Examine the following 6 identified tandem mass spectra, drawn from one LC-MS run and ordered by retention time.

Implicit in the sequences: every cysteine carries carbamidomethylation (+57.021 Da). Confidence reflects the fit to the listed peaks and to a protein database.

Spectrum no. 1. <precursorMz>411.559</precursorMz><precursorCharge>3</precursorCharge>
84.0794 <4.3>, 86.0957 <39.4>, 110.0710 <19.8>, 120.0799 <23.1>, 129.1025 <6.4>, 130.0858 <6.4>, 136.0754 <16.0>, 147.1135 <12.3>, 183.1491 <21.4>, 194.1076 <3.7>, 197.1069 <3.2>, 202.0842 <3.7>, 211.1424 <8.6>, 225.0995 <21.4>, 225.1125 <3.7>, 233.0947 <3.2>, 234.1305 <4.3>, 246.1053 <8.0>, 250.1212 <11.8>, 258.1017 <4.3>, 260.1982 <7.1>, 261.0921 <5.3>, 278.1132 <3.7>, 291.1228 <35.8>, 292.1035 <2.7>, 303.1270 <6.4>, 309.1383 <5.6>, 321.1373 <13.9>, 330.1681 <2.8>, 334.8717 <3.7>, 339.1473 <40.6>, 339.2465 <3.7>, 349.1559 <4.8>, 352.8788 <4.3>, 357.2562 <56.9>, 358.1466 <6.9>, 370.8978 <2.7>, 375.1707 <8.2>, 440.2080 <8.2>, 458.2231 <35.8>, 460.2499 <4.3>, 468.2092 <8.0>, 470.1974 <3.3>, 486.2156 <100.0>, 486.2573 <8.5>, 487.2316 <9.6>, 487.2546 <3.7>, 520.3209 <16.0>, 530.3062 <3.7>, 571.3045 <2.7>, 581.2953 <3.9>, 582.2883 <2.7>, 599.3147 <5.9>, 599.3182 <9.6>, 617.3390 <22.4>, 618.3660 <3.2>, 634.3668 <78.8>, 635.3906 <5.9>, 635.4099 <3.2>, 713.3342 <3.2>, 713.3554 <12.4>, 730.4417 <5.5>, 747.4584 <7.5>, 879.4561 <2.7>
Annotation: y1 (147.1135) | y2 (260.1982) | y3 (357.2562) | y4 (520.3209) | y5 (634.3668) | y6 (747.4584) | b2 (225.0995) | b3 (339.1473) | b4 (486.2156) | b5 (599.3147) | b6 (713.3342) | b8++ (487.2316) | y1-H2O (129.1025) | y1-NH3 (130.0858) | y3-H2O (339.2465) | y5-NH3 (617.3390) | y6-NH3 (730.4417) | b3-H2O (321.1373) | b4-H2O (468.2092) | b5-H2O (581.2953) | b5-NH3 (582.2883) | a2 (197.1069) | a4 (458.2231) | a5 (571.3045) | int SN (202.0842) | int NY-CO (250.1212) | int NY (278.1132) | int SNF (349.1559) | int NYP (375.1707) | immonium K-NH3 (84.0794) | immonium L/I (86.0957) | immonium H (110.0710) | immonium F (120.0799) | immonium Y (136.0754)
Plausible peptides:
#1 HSNFINYPIK - 0.99
Molecular formula: C58H85N15O15
Monoisotopic mass: 1231.6350 Da

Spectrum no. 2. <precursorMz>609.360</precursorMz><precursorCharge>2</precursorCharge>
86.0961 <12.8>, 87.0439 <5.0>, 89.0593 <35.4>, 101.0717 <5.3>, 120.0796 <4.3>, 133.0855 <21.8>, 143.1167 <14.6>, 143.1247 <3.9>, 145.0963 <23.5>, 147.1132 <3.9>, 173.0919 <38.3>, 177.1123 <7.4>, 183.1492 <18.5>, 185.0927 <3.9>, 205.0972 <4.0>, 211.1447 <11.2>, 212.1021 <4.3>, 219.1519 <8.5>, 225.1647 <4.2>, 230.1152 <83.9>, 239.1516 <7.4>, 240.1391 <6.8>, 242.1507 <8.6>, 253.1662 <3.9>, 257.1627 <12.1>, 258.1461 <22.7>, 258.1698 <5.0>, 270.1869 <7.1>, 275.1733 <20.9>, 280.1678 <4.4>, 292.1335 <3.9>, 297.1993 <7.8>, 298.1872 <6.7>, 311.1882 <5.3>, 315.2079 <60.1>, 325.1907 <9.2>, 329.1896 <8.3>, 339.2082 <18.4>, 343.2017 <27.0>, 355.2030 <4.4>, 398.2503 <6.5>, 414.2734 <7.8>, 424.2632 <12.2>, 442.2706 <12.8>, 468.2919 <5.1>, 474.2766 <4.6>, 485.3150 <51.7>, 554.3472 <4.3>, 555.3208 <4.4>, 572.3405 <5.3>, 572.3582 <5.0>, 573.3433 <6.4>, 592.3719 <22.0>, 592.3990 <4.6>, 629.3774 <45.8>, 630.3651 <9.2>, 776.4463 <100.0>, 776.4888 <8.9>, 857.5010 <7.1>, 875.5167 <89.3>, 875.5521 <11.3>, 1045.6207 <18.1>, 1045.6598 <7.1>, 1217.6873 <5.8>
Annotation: y1 (147.1132) | y2 (275.1733) | y4 (485.3150) | y5 (572.3405) | y6 (629.3774) | y7 (776.4463) | y8 (875.5167) | y10 (1045.6207) | b2 (173.0919) | b3 (230.1152) | b4 (343.2017) | b5 (442.2706) | y2-H2O (257.1627) | y2-NH3 (258.1461) | y4-NH3 (468.2919) | y5-H2O (554.3472) | y5-NH3 (555.3208) | y8-H2O (857.5010) | b3-H2O (212.1021) | b4-H2O (325.1907) | b5-H2O (424.2632) | a2 (145.0963) | a4 (315.2079) | a5 (414.2734) | precursor (1217.6873) | int PI-CO (183.1492) | int SP (185.0927) | int FG (205.0972) | int PI (211.1447) | int IQ (242.1507) | int GIV (270.1869) | int FGS (292.1335) | int PIQ (339.2082) | int GSPI (355.2030) | immonium L/I (86.0961) | immonium Q (101.0717) | immonium F (120.0796) | y2-H2O iso1 (258.1698)
Plausible peptides:
#1 TAGIVFGSPIQK - 0.99
Molecular formula: C56H92N14O16
Monoisotopic mass: 1216.6816 Da

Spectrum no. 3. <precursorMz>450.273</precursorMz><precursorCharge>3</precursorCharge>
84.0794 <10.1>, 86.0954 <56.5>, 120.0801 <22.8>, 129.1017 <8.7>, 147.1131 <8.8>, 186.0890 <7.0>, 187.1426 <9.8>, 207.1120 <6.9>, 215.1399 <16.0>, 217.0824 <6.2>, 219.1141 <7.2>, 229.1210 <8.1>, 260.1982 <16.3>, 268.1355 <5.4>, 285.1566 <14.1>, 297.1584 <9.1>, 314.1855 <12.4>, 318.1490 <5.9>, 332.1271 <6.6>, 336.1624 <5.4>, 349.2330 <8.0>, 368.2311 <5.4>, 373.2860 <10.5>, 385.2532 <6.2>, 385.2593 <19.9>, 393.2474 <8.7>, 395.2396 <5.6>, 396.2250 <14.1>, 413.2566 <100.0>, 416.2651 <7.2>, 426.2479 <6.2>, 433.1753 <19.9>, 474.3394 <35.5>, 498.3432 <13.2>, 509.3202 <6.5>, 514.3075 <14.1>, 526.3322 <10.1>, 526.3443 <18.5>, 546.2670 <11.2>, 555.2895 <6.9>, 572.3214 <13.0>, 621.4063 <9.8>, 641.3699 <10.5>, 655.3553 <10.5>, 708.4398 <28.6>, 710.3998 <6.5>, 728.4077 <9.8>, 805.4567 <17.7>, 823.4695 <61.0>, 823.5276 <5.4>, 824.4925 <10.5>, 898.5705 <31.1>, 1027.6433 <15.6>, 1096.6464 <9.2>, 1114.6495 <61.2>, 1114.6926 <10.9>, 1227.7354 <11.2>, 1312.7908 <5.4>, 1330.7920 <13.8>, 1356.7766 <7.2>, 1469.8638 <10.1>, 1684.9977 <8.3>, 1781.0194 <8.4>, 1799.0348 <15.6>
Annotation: y1 (147.1131) | y2 (260.1982) | y3 (373.2860) | y3++ (187.1426) | y4 (474.3394) | y5 (621.4063) | y6 (708.4398) | y7 (823.4695) | b3 (314.1855) | b4 (413.2566) | b5 (526.3322) | b6 (641.3699) | b7 (728.4077) | y1-H2O (129.1017) | y7-H2O (805.4567) | b3-NH3 (297.1584) | b4-H2O (395.2396) | b4-NH3 (396.2250) | b5-NH3 (509.3202) | b7-H2O (710.3998) | a4 (385.2593) | a5 (498.3432) | int GQ (186.0890) | int TI (215.1399) | int ID (229.1210) | int GQV (285.1566) | int SFT-H2O (318.1490) | int SFT (336.1624) | immonium K-NH3 (84.0794) | immonium L/I (86.0954) | immonium F (120.0801)
Plausible peptides:
#1 KGQVIDSFTIIK - 0.99
Molecular formula: C62H105N15O18
Monoisotopic mass: 1347.7762 Da

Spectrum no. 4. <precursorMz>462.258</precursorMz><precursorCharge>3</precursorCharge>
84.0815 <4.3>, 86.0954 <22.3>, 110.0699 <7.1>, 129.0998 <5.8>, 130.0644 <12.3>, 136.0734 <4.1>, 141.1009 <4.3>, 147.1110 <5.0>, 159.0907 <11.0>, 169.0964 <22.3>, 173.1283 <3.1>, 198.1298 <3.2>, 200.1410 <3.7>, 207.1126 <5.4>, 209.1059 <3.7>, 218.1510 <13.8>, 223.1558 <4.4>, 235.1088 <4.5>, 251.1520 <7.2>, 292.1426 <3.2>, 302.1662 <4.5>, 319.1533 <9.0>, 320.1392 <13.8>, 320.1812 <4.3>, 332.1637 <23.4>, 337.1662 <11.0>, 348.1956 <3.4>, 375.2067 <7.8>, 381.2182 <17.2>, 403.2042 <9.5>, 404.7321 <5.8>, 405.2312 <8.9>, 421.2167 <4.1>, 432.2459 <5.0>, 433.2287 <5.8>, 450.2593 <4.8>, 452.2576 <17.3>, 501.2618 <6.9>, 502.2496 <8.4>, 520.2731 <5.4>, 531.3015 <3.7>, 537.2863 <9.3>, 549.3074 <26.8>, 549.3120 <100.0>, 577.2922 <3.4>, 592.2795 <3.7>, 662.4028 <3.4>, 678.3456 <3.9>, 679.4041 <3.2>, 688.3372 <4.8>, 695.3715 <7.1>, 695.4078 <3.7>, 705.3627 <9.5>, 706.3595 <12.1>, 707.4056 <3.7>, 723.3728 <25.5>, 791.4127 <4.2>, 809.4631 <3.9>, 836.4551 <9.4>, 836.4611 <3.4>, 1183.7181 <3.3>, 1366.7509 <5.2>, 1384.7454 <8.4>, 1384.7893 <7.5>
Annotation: y1 (147.1110) | y2 (218.1510) | y3 (381.2182) | y4 (452.2576) | y5 (549.3074) | y6 (662.4028) | b3 (337.1662) | b4 (450.2593) | b5 (537.2863) | b6 (723.3728) | b7 (836.4551) | y2-H2O (200.1410) | b3-H2O (319.1533) | b3-NH3 (320.1392) | b4-H2O (432.2459) | b4-NH3 (433.2287) | b5-NH3 (520.2731) | b6-H2O (705.3627) | b6-NH3 (706.3595) | a6 (695.3715) | precursor (1384.7454) | int PAY (332.1637) | int PAYA (403.2042) | immonium K-NH3 (84.0815) | immonium L/I (86.0954) | immonium H (110.0699) | immonium Y (136.0734) | immonium W (159.0907)
Plausible peptides:
#1 QAHLSWLPAYAK - 0.99
Molecular formula: C66H97N17O16
Monoisotopic mass: 1383.7299 Da

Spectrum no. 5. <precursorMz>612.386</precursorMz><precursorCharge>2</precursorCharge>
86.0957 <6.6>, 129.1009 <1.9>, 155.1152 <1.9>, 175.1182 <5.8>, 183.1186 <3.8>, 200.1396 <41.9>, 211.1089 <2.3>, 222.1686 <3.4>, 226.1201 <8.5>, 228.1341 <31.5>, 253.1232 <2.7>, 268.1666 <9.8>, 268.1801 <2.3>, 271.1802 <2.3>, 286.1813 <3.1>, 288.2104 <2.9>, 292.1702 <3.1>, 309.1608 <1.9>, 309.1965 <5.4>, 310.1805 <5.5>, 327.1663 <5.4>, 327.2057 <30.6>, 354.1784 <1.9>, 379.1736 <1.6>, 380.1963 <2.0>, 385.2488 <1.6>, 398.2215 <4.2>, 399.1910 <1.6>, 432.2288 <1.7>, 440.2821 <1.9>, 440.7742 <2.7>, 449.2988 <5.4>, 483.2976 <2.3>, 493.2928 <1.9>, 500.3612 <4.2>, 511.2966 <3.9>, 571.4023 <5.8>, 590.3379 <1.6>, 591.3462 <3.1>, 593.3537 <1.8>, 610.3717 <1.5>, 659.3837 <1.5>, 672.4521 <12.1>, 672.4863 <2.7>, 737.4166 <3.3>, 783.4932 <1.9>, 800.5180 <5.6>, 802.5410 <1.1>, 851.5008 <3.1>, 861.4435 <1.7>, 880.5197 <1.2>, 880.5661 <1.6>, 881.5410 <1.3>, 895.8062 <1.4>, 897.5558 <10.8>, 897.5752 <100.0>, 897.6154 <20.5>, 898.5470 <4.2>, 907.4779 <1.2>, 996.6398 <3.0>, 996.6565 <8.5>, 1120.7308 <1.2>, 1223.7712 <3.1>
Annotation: y1 (175.1182) | y2 (288.2104) | y4 (500.3612) | y5 (571.4023) | y6 (672.4521) | y7 (800.5180) | y8 (897.5558) | y8++ (449.2988) | y9 (996.6398) | b2 (228.1341) | b3 (327.2057) | y2-NH3 (271.1802) | y7-NH3 (783.4932) | y8-NH3 (880.5197) | y8-H2O++ (440.2821) | y8-NH3++ (440.7742) | b2-NH3 (211.1089) | b3-H2O (309.1965) | b3-NH3 (310.1805) | a2 (200.1396) | precursor (1223.7712) | int PQ (226.1201) | int TAL-H2O (268.1666) | int TAL (286.1813) | int PQT-H2O (309.1608) | int PQT (327.1663) | int TALV (385.2488) | int PQTAL (511.2966) | int PQTALV (610.3717) | immonium L/I (86.0957) | y8 iso1 (898.5470)
Plausible peptides:
#1 NLVPQTALVIR - 0.99
Molecular formula: C55H98N16O15
Monoisotopic mass: 1222.7398 Da

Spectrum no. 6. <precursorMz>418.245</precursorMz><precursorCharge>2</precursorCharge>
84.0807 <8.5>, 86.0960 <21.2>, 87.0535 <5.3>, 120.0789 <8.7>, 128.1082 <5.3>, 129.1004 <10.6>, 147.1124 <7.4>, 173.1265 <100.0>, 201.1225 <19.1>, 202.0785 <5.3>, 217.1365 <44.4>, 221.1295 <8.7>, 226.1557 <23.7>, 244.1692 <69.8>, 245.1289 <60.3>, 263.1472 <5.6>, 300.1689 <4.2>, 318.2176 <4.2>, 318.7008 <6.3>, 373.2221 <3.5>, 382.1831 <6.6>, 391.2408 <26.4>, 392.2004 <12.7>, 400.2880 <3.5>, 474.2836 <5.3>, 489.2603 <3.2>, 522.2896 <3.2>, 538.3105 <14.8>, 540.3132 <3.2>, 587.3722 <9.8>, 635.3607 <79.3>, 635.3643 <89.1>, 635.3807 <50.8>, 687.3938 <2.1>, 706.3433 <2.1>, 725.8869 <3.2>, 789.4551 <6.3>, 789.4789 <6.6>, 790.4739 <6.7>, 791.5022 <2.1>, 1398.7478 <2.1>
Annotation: y1 (147.1124) | y2 (244.1692) | y3 (391.2408) | y4 (538.3105) | y5 (635.3607) | b2 (201.1225) | y1-H2O (129.1004) | y2-H2O (226.1557) | y3-H2O (373.2221) | a2 (173.1265) | int PF-CO (217.1365) | int PF (245.1289) | int PFF (392.2004) | int PFFP (489.2603) | immonium K-NH3 (84.0807) | immonium L/I (86.0960) | immonium F (120.0789)
Plausible peptides:
#1 SLPFFPK - 0.99
Molecular formula: C43H62N8O9
Monoisotopic mass: 834.4640 Da

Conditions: The biological material was derived from Schistosoma haematobium. First in-depth proteomic characterisation of Schistosoma haematobium extracts that interact with the host: adult excretory/secretory products, adult tegument, egg excretory/secretory products and soluble egg antigens. Adult ES, tegument and egg ES were fractionated by OFFGEL electrophoresis into 24 fractions per replicate, while soluble egg antigen samples were digested in solution; numbers of replicates differ between extracts. Experimental condition: run type: fraction series; strain: Egyptian strain; extract: OFFGEL fraction, trypsin digest; fraction: 22. The digestion used trypsin. Mass spectrometer: TripleTOF 5600.